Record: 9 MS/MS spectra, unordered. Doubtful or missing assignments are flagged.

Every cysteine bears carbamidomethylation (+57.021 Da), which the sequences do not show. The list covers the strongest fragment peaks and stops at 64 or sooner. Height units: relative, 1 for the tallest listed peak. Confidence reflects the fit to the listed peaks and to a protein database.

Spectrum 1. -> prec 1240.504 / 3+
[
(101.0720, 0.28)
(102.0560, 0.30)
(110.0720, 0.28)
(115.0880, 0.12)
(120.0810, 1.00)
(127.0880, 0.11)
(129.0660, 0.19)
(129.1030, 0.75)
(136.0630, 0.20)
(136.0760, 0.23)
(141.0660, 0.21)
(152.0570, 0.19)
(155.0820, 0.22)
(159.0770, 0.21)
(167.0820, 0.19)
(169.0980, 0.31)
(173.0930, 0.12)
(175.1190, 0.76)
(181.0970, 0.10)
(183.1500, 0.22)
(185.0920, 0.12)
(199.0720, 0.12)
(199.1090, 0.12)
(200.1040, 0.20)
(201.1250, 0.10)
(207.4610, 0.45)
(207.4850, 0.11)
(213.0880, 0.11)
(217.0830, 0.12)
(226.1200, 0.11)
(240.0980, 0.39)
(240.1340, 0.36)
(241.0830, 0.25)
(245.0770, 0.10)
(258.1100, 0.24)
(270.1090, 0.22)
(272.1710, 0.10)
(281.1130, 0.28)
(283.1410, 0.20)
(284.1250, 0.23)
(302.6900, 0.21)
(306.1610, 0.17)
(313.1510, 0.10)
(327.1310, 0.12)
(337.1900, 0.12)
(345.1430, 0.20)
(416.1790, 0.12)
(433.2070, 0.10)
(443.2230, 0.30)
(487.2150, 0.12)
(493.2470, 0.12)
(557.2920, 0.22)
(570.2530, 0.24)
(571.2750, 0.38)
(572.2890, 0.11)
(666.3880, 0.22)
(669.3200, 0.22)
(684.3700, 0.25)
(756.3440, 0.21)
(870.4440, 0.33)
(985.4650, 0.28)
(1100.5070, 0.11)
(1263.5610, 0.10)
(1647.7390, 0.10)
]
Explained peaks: {"y1": 175.1190, "y4": 571.2750, "y6": 870.4440, "y3": 443.2230, "imm. E": 102.0560, "imm. H": 110.0720, "imm. Q": 101.0720, "y7": 985.4650, "y5": 684.3700, "b6-H2O": 570.2530, "GPE internal": 284.1250, "imm. Y": 136.0760, "b3-H2O": 270.1090, "b7-H2O": 669.3200, "b2-H2O": 141.0660, "b8-H3PO4": 756.3440, "b2": 159.0770, "SEQ internal": 345.1430, "y2": 306.1610, "SEQ-H2O internal": 327.1310, "b5": 487.2150, "b4": 416.1790, "y7^2": 493.2470, "y8": 1100.5070, "y13": 1647.7390, "y9": 1263.5610}
Proposed peptides: {"ASEQATVS(ph)SPSEDSETGDVN(deam)GPETYDDWLQHMR": "toss-up, 45%", "ASEQATVSS(ph)PSEDSETGDVNGPETYDDWLQHMR with an M+1 precursor": "long shot, 20%", "ASEQATVSSPS(ph)EDSETGDVNGPETYDDWLQHMR with an M+1 precursor": "long shot, 5%", "ASEQATVSSPSEDS(ph)ETGDVNGPETYDDWLQHMR with an M+1 precursor": "long shot, 5%"}

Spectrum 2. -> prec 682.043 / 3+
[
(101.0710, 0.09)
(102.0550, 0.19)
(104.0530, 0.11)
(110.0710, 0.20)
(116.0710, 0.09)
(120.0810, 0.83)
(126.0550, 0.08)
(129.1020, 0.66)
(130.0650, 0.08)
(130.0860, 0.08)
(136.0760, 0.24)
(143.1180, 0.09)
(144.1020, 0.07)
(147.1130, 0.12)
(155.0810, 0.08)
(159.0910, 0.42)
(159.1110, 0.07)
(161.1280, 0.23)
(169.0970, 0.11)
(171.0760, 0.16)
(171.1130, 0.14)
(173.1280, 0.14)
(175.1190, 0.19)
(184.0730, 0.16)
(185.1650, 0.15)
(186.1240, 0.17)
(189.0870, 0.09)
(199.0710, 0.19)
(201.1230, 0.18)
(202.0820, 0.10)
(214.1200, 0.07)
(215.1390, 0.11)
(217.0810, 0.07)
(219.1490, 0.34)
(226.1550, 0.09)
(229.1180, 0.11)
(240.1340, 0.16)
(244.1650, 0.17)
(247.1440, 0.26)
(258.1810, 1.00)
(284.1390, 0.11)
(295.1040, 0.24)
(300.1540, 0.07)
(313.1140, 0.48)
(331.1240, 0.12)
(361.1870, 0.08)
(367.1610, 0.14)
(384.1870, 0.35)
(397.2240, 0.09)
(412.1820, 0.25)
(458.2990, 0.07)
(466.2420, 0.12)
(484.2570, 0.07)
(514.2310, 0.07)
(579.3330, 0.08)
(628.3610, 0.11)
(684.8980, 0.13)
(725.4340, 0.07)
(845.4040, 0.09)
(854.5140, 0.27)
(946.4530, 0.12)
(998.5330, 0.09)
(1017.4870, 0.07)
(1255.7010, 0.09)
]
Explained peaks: no assignments
Proposed peptides: no reliable match

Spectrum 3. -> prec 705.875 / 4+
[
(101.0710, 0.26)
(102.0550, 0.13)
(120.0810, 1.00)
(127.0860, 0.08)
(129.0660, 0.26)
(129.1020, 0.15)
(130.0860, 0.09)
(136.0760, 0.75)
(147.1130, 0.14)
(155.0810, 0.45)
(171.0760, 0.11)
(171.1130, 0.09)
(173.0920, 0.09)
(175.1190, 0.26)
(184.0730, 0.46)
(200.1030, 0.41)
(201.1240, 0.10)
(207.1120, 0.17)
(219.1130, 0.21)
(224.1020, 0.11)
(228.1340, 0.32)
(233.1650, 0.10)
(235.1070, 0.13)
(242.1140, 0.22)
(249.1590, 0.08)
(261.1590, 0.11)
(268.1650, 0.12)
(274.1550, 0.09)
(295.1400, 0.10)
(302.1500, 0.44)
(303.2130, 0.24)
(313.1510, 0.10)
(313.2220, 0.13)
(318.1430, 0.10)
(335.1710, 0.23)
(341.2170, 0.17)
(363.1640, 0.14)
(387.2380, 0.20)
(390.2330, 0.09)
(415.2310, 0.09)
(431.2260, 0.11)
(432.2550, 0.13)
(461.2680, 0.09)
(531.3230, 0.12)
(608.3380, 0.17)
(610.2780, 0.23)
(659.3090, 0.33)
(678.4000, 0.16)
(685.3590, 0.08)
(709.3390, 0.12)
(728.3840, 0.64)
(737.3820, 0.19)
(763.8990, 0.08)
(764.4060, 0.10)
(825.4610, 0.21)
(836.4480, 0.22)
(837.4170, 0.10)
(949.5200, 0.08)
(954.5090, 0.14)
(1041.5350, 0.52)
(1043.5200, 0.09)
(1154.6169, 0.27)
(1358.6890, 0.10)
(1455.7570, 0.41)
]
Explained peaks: {"imm. F": 120.0810, "imm. Y": 136.0760, "y12^2": 728.3840, "y8": 1041.5350, "PG internal": 155.0810, "PGF internal": 302.1500, "b3": 200.1030, "y12": 1455.7570, "LGG internal": 228.1340, "y9": 1154.6169, "a2": 101.0710, "y1": 175.1190, "b2": 129.0660, "y2": 303.2130, "a4": 335.1710, "FA internal": 219.1130, "y6": 825.4610, "LGGL internal": 341.2170, "AY-CO internal": 207.1120, "y5": 678.4000, "b4": 363.1640, "y7": 954.5090, "imm. E": 102.0550, "y3": 432.2550, "AY internal": 235.1070, "y4": 531.3230, "IF internal": 261.1590, "IF-CO internal": 233.1650, "IS internal": 201.1240, "y11": 1358.6890, "SAPG internal": 313.1510, "y13^2 iso1": 764.4060, "y3-NH3": 415.2310, "AT internal": 173.0920, "LG internal": 171.1130, "PG-CO internal": 127.0860, "y13^2": 763.8990, "b8-H2O": 685.3590}
Proposed peptides: {"GAAYLGGLIFAATSAPGFISEFFVEKR with an M+1 precursor": "near certain, 99%"}
Modifications: none
Calculated mass: 2818.4694 Da
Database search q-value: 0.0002
Order taken from the database: G1-A2, L5-S14, G17-F18

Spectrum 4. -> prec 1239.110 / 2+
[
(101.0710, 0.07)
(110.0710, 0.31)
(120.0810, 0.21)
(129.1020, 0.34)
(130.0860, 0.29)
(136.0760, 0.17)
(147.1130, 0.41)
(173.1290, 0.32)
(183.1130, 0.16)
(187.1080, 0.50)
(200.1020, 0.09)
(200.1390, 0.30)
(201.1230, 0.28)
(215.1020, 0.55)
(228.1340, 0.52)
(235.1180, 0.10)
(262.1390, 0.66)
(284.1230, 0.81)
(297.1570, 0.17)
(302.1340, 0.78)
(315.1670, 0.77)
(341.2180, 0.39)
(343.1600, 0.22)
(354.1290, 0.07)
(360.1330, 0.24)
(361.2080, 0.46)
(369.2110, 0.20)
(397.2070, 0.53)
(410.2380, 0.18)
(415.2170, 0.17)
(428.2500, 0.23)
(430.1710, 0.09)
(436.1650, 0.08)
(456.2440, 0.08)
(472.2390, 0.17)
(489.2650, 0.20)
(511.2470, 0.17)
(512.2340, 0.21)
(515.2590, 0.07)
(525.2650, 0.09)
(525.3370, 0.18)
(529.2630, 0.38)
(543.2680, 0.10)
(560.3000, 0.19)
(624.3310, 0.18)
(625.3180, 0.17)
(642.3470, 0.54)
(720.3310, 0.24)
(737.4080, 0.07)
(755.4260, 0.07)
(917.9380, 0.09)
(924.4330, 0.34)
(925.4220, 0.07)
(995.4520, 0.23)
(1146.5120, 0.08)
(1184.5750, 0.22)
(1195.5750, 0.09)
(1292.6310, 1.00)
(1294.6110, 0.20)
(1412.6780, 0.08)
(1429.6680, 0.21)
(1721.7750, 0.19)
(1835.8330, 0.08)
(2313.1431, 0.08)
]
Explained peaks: {"y12": 1292.6310, "b3-H2O": 284.1230, "b3": 302.1340, "SIN internal": 315.1670, "y2": 262.1390, "b2": 215.1020, "b6": 642.3470, "b4-H2O": 397.2070, "IN internal": 228.1340, "a2": 187.1080, "y3": 361.2080, "y1": 147.1130, "INI internal": 341.2180, "b5": 529.2630, "y1-H2O": 129.1020, "y8": 924.4330, "SI-CO internal": 173.1290, "imm. H": 110.0710, "IN-CO internal": 200.1390, "y1-NH3": 130.0860, "SI internal": 201.1230, "CAQ internal": 360.1330, "y6": 720.3310, "SINI internal": 428.2500, "y9": 995.4520, "QVD internal": 343.1600, "b10": 1184.5750, "imm. F": 120.0810, "b5-NH3": 512.2340, "y13": 1429.6680, "PSLA internal": 369.2110, "y4": 489.2650, "y15": 1721.7750, "y5": 560.3000, "b6-H2O": 624.3310, "b5-H2O": 511.2470, "b6-NH3": 625.3180, "b4": 415.2170, "SIN-H2O internal": 297.1570, "y4-NH3": 472.2390, "imm. Y": 136.0760, "SI-H2O internal": 183.1130, "y5-NH3": 543.2680, "HP internal": 235.1180, "y16^2": 917.9380, "y11": 1195.5750, "AQ internal": 200.1020, "YEH internal": 430.1710, "AGFC internal": 436.1650, "y13-NH3": 1412.6780, "imm. Q": 101.0710, "b7": 755.4260, "b7-H2O": 737.4080}
Proposed peptides: {"DVSINILYEHPSLAGFCAQVDK with an M+1 precursor": "near certain, 99%"}
Modifications: only the fixed ones
Calculated mass: 2475.2104 Da
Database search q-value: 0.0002
Order taken from the database: D1-V2, Y8-E9, S12-L13, G15-F16

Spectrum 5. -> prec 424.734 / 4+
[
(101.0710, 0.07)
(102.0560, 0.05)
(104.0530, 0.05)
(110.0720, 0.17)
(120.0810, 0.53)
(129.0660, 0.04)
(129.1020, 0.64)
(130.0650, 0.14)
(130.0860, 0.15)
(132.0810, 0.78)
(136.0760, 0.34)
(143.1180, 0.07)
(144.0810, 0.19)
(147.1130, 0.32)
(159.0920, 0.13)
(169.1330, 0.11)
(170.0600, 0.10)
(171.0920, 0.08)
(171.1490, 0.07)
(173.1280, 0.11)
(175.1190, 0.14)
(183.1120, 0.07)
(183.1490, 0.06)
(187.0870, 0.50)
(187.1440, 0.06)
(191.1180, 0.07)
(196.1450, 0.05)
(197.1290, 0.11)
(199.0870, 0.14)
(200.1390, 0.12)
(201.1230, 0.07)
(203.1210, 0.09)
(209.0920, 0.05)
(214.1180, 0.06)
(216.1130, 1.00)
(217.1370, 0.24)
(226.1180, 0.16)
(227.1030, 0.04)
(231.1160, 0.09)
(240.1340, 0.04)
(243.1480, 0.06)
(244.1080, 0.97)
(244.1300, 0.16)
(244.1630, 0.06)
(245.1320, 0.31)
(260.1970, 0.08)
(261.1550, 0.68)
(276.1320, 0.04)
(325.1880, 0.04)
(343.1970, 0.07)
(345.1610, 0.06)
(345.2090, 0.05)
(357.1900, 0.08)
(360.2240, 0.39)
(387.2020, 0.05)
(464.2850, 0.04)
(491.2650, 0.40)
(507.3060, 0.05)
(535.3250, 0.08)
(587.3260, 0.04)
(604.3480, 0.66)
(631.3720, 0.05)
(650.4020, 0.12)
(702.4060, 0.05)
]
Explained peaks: {"b6": 604.3480, "y1-H2O": 129.1020, "imm. F": 120.0810, "y1": 147.1130, "imm. H": 110.0720, "y1-NH3": 130.0860, "b2": 200.1390, "y5": 535.3250, "y2": 260.1970, "b2-NH3": 183.1120, "imm. Q": 101.0710, "b5": 507.3060, "imm. E": 102.0560, "y6-NH3": 631.3720, "y4": 464.2850, "b6-NH3": 587.3260}
Proposed peptides: {"KAHGLPEEQGIAGFIK with an M+1 precursor": "toss-up, 60%", "KAHGLPEEQ(deam)GIAGFIK": "long shot, 15%"}
Either deamidation, or the instrument picked a heavier isotope.

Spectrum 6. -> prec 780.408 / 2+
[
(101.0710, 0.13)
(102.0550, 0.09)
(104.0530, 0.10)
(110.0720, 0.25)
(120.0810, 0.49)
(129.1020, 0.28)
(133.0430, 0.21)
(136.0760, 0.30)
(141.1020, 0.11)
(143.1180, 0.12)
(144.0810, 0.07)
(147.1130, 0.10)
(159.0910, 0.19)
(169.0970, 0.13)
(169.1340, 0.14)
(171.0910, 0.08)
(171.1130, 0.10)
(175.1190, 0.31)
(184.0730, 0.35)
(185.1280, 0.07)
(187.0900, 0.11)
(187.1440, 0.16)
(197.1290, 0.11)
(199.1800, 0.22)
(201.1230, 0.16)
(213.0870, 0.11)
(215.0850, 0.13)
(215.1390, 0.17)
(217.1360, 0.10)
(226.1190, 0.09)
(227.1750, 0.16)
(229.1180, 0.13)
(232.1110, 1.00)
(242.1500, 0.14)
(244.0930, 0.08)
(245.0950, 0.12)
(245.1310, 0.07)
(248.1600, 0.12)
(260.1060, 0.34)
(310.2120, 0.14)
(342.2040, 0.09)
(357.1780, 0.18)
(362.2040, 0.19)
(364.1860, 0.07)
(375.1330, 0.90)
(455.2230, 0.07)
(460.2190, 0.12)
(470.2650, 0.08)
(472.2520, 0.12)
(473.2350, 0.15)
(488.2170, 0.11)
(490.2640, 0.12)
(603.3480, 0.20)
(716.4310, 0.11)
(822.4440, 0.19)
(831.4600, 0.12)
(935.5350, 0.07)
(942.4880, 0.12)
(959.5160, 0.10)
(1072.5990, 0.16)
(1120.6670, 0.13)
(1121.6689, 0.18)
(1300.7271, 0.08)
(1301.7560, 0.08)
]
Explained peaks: no assignments
Proposed peptides: no reliable match

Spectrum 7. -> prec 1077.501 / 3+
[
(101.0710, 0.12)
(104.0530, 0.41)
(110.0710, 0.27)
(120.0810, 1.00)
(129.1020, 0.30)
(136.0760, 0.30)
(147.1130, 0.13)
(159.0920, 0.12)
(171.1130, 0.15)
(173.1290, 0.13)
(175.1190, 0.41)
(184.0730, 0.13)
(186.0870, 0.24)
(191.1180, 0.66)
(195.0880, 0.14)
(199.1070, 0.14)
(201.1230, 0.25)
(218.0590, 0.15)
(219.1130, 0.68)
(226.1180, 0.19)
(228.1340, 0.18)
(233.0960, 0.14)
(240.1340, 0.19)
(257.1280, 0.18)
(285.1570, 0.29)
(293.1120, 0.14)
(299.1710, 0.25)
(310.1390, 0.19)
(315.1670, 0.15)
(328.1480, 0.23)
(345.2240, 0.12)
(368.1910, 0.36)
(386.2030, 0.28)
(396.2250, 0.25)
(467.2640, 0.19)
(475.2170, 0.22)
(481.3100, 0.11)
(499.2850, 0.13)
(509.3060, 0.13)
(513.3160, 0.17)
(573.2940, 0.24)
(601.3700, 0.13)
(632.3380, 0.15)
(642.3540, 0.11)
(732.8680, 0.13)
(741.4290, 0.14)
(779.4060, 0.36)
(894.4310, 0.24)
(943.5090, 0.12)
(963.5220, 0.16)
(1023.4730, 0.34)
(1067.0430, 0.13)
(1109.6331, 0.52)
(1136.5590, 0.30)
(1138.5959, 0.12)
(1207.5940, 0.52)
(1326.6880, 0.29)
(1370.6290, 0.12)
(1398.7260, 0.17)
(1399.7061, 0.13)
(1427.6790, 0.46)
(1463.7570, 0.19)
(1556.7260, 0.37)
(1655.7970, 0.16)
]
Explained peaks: {"imm. F": 120.0810, "b2": 219.1130, "a2": 191.1180, "y10": 1109.6331, "imm. M": 104.0530, "y1-H2O": 129.1020, "imm. H": 110.0710, "PTE internal": 328.1480, "PTEF internal": 475.2170, "PTE-H2O internal": 310.1390, "y13": 1398.7260, "y4": 513.3160, "y6": 741.4290, "y19^2": 1067.0430, "y1": 147.1130, "y5": 642.3540}
Proposed peptides: {"AFMTDDGMPMPTEFFLSSDPSAIVEHTKK with an M+1 precursor": "very likely, 90%"}
Modifications: none
Calculated mass: 3228.4818 Da
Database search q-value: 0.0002
Order taken from the database: A1-F2, M3-M10, P11-L16, S17-D19, P20-I23, H26-K28

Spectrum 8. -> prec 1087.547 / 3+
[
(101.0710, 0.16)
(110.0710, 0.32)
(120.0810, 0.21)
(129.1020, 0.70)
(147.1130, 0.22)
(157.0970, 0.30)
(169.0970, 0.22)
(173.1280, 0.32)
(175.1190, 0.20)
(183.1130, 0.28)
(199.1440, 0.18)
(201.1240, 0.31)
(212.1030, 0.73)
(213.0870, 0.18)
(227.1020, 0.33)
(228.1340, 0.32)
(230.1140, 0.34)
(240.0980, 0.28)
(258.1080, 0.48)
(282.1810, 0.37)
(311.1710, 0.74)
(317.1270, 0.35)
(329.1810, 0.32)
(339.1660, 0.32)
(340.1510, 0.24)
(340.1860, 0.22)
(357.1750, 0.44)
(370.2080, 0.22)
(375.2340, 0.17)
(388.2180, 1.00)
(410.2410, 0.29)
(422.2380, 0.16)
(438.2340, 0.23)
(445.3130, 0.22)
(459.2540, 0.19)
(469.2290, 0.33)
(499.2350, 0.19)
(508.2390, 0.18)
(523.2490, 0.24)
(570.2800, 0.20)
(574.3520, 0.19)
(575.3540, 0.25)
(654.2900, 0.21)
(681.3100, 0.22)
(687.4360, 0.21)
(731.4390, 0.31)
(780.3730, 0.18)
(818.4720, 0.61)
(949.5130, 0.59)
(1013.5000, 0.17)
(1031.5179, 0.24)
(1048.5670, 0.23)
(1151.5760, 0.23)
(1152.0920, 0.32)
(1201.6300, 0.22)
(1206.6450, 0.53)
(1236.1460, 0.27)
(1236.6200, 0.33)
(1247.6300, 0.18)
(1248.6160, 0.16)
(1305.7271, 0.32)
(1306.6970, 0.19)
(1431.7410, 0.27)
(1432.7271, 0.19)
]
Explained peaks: {"b4-H2O": 311.1710, "GAT-H2O internal": 212.1030, "a2": 129.1020, "VCG internal": 317.1270, "GAT internal": 230.1140, "PELE internal": 469.2290, "b4": 329.1810, "b3": 228.1340, "b2": 157.0970, "b5-H2O": 410.2410, "y12": 1431.7410, "y5 iso1": 575.3540, "b11": 1031.5179, "y1": 147.1130, "IPE internal": 340.1860, "y4": 445.3130, "y6": 687.4360, "y5": 574.3520, "b11-H2O": 1013.5000}
Proposed peptides: {"VGATVCGVSSIPELEETVTEWNDVLEGLKK with an M+1 precursor": "toss-up, 45%", "VGATVCGVSSIPELEETVTEWN(deam)DVLEGLKK": "toss-up, 45%"}
Either deamidation, or the instrument picked a heavier isotope.

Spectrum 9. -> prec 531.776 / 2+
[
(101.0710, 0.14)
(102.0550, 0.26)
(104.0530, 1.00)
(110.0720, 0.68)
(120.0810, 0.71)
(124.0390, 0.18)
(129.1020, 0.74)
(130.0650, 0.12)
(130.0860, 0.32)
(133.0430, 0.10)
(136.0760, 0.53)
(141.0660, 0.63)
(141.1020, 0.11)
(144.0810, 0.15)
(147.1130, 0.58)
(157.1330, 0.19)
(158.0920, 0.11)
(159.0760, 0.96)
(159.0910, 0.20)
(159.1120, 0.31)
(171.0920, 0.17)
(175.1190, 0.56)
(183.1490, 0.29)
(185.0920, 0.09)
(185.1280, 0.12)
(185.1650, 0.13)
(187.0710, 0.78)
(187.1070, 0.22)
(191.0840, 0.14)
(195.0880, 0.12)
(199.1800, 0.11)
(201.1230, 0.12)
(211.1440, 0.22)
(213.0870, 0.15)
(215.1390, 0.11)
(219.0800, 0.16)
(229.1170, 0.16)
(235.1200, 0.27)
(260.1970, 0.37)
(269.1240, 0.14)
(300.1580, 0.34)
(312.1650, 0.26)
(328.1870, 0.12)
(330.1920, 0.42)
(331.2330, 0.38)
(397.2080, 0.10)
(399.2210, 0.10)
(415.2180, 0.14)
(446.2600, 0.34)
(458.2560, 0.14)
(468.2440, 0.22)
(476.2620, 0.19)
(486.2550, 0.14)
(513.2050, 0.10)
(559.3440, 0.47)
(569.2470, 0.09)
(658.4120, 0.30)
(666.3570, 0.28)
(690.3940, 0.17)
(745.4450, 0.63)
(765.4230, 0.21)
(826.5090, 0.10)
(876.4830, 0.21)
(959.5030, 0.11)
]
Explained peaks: {"imm. M": 104.0530, "a2": 159.0760, "b2": 187.0710, "y1-H2O": 129.1020, "y7": 745.4450, "y1": 147.1130, "y5": 559.3440, "y3": 331.2330, "y2": 260.1970, "y4": 446.2600, "y1-NH3": 130.0860, "y6": 658.4120, "y8": 876.4830, "SVLD internal": 415.2180, "VLD internal": 328.1870, "VLDA internal": 399.2210}
Proposed peptides: {"GQ(deam)MSVLDALK": "near certain, 98%"}
Modifications: deamidation on Q2
Calculated mass: 1061.5427 Da
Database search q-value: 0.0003
Order taken from the database: G1-Q2

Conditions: Organism: Neurospora crassa. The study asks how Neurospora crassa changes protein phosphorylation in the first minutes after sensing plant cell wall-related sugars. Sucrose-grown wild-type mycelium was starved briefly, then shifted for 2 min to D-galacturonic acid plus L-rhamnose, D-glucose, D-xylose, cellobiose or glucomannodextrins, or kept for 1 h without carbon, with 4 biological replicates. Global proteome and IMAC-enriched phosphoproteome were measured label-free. Protein cleavage by trypsin. Instrument for these spectra: Q Exactive.